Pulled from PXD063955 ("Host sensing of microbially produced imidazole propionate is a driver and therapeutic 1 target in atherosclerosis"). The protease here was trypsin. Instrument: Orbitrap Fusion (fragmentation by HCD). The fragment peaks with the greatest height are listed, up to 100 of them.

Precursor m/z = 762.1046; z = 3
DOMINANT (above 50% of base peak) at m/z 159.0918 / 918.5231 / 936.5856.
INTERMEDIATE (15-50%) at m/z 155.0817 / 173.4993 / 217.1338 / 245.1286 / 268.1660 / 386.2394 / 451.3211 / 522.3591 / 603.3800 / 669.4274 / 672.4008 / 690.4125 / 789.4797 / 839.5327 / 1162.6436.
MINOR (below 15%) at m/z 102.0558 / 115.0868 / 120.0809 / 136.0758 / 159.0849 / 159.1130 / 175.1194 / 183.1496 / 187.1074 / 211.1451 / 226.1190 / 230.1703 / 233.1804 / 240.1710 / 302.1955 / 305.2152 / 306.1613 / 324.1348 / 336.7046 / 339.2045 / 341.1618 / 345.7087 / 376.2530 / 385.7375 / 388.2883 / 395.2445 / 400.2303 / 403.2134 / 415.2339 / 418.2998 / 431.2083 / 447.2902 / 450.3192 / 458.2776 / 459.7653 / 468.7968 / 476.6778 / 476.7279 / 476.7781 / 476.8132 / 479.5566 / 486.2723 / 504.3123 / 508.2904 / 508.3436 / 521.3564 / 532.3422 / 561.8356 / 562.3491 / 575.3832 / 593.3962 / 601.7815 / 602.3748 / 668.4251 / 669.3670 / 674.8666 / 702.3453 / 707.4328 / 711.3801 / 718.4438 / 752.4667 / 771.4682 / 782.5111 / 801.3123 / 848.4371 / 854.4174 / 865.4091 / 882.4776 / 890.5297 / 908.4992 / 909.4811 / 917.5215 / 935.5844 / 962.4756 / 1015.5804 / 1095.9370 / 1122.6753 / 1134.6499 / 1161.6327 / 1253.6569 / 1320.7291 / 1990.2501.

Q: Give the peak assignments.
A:
m/z 451.3211: y1
m/z 522.3591: y2
m/z 669.4274: y3
m/z 782.5111: y4
m/z 839.5327: y5
m/z 936.5856: y6
m/z 468.7968: y6++
m/z 1122.6753: y7
m/z 561.8356: y7++
m/z 376.2530: b1
m/z 447.2902: b2
m/z 504.3123: b3
m/z 603.3800: b4
m/z 690.4125: b5
m/z 789.4797: b6
m/z 918.5231: b7
m/z 1015.5804: b8
m/z 1162.6436: b9
m/z 672.4008: b5-H2O
m/z 771.4682: b6-H2O
m/z 575.3832: a4
m/z 890.5297: a7
m/z 1134.6499: a9
m/z 155.0817: internal-PG
m/z 159.1130: internal-VS-CO
m/z 187.1074: internal-VS
m/z 217.1338: internal-PF-CO
m/z 245.1286: internal-PF
m/z 268.1660: internal-PGL
m/z 341.1618: internal-WPG
m/z 415.2339: internal-PGLF
m/z 431.2083: internal-PFW
m/z 486.2723: internal-PGLFA
m/z 102.0558: immonium E
m/z 120.0809: immonium F
m/z 159.0918: immonium W
m/z 305.2152: intact tag

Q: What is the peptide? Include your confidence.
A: [TMTpro]-AAGVSVEPFWPGLFAK[TMTpro]
Certainty: 99%

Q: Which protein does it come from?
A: Large ribosomal subunit protein P1 (Rplp1, P47955), residues 34 to 49.

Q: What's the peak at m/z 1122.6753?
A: Assignment for m/z 1122.6753: y7, i.e. the last 7 residues (WPGLFAK), charge 1+.

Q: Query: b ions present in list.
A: b1, b2, b3, b4, b5, b6, b7, b8 and b9.